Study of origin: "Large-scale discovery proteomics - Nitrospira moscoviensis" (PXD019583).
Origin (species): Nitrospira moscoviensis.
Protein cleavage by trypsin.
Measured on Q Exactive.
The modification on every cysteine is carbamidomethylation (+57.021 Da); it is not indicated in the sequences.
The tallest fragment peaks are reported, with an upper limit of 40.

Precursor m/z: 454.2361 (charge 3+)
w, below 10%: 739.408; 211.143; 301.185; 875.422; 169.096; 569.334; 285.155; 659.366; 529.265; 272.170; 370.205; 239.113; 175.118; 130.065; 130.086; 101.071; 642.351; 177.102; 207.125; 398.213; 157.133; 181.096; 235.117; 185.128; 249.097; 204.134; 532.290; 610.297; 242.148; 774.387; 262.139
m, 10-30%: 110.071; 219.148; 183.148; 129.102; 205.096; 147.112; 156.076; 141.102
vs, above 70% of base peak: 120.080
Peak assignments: 147.112 is y1, 398.213 is y4, 774.387 is y7, 875.422 is y8, 205.096 is b2, 129.102 is y1-H2O, 130.086 is y1-NH3, 610.297 is y6-NH3, 177.102 is a2, 141.102 is internal AP-CO, 169.096 is internal AP, 183.148 is internal PL-CO, 211.143 is internal PL, 101.071 is immonium Q, 110.071 is immonium H, 120.080 is immonium F
Possible identities: {"FGAPLTFQTGGHK": "90%"}
Modified residues: none
Matched intensity: 63%
Bonds covered: 5 of 12
Species: Nitrospira moscoviensis